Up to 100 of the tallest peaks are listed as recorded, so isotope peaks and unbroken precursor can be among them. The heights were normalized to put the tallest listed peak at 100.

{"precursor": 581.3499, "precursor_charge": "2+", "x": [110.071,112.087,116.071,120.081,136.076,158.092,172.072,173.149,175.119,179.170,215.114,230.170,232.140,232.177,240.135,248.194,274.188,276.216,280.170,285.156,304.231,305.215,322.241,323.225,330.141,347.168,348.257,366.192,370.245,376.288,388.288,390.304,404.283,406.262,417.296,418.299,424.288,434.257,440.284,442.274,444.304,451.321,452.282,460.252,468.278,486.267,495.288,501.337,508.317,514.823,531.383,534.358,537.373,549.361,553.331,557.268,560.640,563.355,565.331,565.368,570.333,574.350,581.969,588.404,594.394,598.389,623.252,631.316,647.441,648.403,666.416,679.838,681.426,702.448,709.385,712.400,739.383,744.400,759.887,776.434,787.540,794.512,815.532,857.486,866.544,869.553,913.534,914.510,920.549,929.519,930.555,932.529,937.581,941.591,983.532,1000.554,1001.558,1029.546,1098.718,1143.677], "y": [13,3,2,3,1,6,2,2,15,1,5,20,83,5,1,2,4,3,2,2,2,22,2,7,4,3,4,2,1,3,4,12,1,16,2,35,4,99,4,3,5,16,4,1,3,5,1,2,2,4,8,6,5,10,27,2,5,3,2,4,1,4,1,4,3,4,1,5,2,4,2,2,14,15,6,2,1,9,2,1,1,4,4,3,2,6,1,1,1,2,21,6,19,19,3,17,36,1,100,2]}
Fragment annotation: y1 +R (175.119), y2 +G (232.140), y3 +D (347.168), y4 +I (460.252), y6 +GN (631.316), y7 +L (744.400), b1 +(tmtpro)-L (418.299), b2 +L (531.383), b3 +G (588.404), b4 +N (702.448), b5 +I (815.532), b6 +D (930.555), y1-NH3 (158.092), y2-NH3 (215.114), y3-NH3 (330.141), y5-NH3 (557.268), b6-NH3 (913.534), a1 (390.304), a5 (787.540), int. LGN (285.156), immonium R-NH3 (112.087), intact tag (305.215)
Best hit: (tmtpro)-LLGNIDGR, near certain, 99%
Formula: C44[13C]7H89N13[15N]2O15
Share of listed intensity explained: 31%
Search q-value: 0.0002
Protein match: Acetyl-coenzyme A transporter 1 (Slc33a1, Q99J27)

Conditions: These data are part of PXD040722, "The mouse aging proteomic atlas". Sample species: Mus musculus. Conditions of this sample: strain: C57BL/6J; genotype: wild type; mixed in run: ages 6, 15, 24 and 30 months. Digestion: trypsin. Instrument used: Orbitrap Fusion Lumos.